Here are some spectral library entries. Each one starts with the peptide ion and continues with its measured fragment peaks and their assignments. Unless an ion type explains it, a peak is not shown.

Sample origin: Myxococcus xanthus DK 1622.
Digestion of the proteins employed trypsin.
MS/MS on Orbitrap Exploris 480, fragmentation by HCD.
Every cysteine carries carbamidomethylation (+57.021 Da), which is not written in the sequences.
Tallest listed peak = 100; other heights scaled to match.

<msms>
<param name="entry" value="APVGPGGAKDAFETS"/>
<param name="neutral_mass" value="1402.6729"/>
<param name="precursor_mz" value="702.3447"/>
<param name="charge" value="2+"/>
<peaks>
<ion mz="250.15" intensity="10" annotation="b3-H2O"/>
<ion mz="254.15" intensity="16" annotation="int PVG"/>
<ion mz="268.17" intensity="48" annotation="b3"/>
<ion mz="277.12" intensity="14" annotation="int FE"/>
<ion mz="297.19" intensity="10" annotation="a4"/>
<ion mz="318.13" intensity="14" annotation="y3-H2O"/>
<ion mz="325.19" intensity="53" annotation="b4"/>
<ion mz="540.26" intensity="12" annotation="y11^2"/>
<ion mz="559.76" intensity="11" annotation="y12-H2O^2"/>
<ion mz="599.30" intensity="43" annotation="b13^2"/>
<ion mz="607.32" intensity="16" annotation="b8"/>
<ion mz="640.82" intensity="44" annotation="b14-H2O^2"/>
<ion mz="649.82" intensity="45" annotation="b14^2"/>
<ion mz="657.82" intensity="10" annotation="y14-H2O^2"/>
<ion mz="666.82" intensity="39" annotation="y14^2"/>
<ion mz="693.34" intensity="78" annotation="parent-H2O^2"/>
<ion mz="850.45" intensity="18" annotation="b10"/>
<ion mz="908.41" intensity="10" annotation="y9-NH3"/>
<ion mz="921.48" intensity="26" annotation="b11"/>
<ion mz="1068.55" intensity="36" annotation="b12"/>
<ion mz="1079.50" intensity="55" annotation="y11"/>
<ion mz="1118.50" intensity="21" annotation="y12-H2O"/>
<ion mz="1136.52" intensity="100" annotation="y12"/>
<ion mz="1197.59" intensity="50" annotation="b13"/>
<ion mz="1235.58" intensity="34" annotation="y13"/>
</peaks>
</msms>
Match confidence: near certain

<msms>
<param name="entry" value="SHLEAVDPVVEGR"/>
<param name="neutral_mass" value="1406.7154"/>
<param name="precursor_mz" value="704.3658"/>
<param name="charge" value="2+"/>
<peaks>
<ion mz="251.15" intensity="4" annotation="int HL"/>
<ion mz="320.17" intensity="5" annotation="b3-H2O"/>
<ion mz="338.18" intensity="69" annotation="b3"/>
<ion mz="361.18" intensity="7" annotation="y3"/>
<ion mz="460.25" intensity="5" annotation="y4"/>
<ion mz="467.22" intensity="32" annotation="b4"/>
<ion mz="538.26" intensity="32" annotation="b5"/>
<ion mz="637.33" intensity="20" annotation="b6"/>
<ion mz="656.37" intensity="100" annotation="y6"/>
<ion mz="660.85" intensity="13" annotation="y12^2"/>
<ion mz="661.35" intensity="14" annotation="y12^2 M+1"/>
<ion mz="695.37" intensity="11" annotation="parent-H2O^2"/>
<ion mz="752.36" intensity="26" annotation="b7"/>
<ion mz="771.40" intensity="38" annotation="y7"/>
<ion mz="870.47" intensity="35" annotation="y8"/>
<ion mz="941.51" intensity="42" annotation="y9"/>
<ion mz="1052.54" intensity="7" annotation="y10-H2O"/>
<ion mz="1070.55" intensity="72" annotation="y10"/>
<ion mz="1183.63" intensity="87" annotation="y11"/>
</peaks>
</msms>
Match confidence: near certain

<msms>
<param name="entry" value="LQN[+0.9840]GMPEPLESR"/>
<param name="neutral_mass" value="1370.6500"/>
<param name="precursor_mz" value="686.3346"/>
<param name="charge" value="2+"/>
<peaks>
<ion mz="262.15" intensity="11" annotation="y2"/>
<ion mz="304.09" intensity="5" annotation="int N[+0.9840]GM"/>
<ion mz="414.21" intensity="10" annotation="y7^2"/>
<ion mz="479.75" intensity="2" annotation="y8^2"/>
<ion mz="545.24" intensity="3" annotation="b5"/>
<ion mz="601.33" intensity="26" annotation="y5"/>
<ion mz="620.79" intensity="15" annotation="y11-H2O^2"/>
<ion mz="629.79" intensity="8" annotation="y11^2"/>
<ion mz="677.82" intensity="5" annotation="parent-NH3^2"/>
<ion mz="730.38" intensity="5" annotation="y6"/>
<ion mz="771.34" intensity="2" annotation="b7"/>
<ion mz="827.43" intensity="84" annotation="y7"/>
<ion mz="958.47" intensity="9" annotation="y8"/>
<ion mz="1015.49" intensity="18" annotation="y9"/>
<ion mz="1112.49" intensity="4" annotation="y10-H2O"/>
<ion mz="1113.49" intensity="6" annotation="y10-NH3"/>
<ion mz="1130.52" intensity="100" annotation="y10"/>
<ion mz="1241.54" intensity="6" annotation="y11-NH3"/>
</peaks>
</msms>
Match confidence: near certain